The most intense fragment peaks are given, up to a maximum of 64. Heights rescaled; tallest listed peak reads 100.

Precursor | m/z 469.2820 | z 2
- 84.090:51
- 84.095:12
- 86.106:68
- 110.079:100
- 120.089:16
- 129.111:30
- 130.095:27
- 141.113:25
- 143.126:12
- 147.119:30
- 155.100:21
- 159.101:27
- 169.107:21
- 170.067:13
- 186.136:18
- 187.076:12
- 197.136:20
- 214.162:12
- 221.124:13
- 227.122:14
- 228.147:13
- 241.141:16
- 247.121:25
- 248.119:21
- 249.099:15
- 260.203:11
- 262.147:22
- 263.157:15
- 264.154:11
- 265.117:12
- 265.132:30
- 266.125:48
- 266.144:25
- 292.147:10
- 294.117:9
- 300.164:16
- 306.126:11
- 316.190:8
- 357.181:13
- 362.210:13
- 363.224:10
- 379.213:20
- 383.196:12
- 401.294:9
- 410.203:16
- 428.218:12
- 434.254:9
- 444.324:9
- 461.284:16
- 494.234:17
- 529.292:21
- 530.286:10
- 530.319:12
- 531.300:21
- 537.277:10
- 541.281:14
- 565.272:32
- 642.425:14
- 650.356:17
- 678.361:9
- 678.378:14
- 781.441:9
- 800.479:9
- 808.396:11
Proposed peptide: HQN(deam)ALILK
Match confidence: less likely, 20%
Competing matches: HQN(deam)ALIIK (less likely, 20%); none of these (about even, 60%)
These differ only by I and L, which have the same mass.
Precursor neutral mass: 936.549 Da
Peak identities for the first candidate:
- 84.090:51 = ?
- 84.095:12 = ?
- 86.106:68 = ?
- 110.079:100 = ?
- 120.089:16 = ?
- 129.111:30 = ?
- 130.095:27 = ?
- 141.113:25 = ?
- 143.126:12 = ?
- 147.119:30 = ?
- 155.100:21 = ?
- 159.101:27 = ?
- 169.107:21 = ?
- 170.067:13 = ?
- 186.136:18 = ?
- 187.076:12 = ?
- 197.136:20 = ?
- 214.162:12 = ?
- 221.124:13 = ?
- 227.122:14 = ?
- 228.147:13 = ?
- 241.141:16 = ?
- 247.121:25 = ?
- 248.119:21 = b2-H2O
- 249.099:15 = b2-NH3
- 260.203:11 = ?
- 262.147:22 = ?
- 263.157:15 = ?
- 264.154:11 = ?
- 265.117:12 = ?
- 265.132:30 = ?
- 266.125:48 = b2
- 266.144:25 = ?
- 292.147:10 = ?
- 294.117:9 = ?
- 300.164:16 = ?
- 306.126:11 = ?
- 316.190:8 = ?
- 357.181:13 = ?
- 362.210:13 = ?
- 363.224:10 = ?
- 379.213:20 = ?
- 383.196:12 = ?
- 401.294:9 = ?
- 410.203:16 = ?
- 428.218:12 = ?
- 434.254:9 = ?
- 444.324:9 = ?
- 461.284:16 = ?
- 494.234:17 = ?
- 529.292:21 = ?
- 530.286:10 = ?
- 530.319:12 = ?
- 531.300:21 = ?
- 537.277:10 = a5
- 541.281:14 = ?
- 565.272:32 = b5
- 642.425:14 = ?
- 650.356:17 = ?
- 678.361:9 = b6
- 678.378:14 = ?
- 781.441:9 = ?
- 800.479:9 = y7
- 808.396:11 = ?

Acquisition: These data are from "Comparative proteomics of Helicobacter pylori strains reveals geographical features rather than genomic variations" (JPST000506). Sample conditions: organism: Helicobacter pylori. Protein cleavage by trypsin.